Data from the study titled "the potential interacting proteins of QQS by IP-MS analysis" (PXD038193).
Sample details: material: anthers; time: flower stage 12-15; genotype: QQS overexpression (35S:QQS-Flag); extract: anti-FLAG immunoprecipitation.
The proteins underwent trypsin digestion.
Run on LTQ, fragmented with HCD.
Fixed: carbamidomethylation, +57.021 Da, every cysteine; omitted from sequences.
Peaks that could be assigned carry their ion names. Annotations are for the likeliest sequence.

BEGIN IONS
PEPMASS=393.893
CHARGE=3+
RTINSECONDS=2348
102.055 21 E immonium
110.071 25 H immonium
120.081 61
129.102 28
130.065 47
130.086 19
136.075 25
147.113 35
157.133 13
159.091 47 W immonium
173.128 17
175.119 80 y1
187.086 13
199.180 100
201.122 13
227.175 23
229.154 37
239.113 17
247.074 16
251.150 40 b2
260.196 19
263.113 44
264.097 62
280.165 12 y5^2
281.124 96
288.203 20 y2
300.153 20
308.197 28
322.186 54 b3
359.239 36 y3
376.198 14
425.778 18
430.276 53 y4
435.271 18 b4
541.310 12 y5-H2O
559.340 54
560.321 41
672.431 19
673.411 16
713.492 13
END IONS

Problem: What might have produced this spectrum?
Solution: LHAIWEAALR (prob. 99%)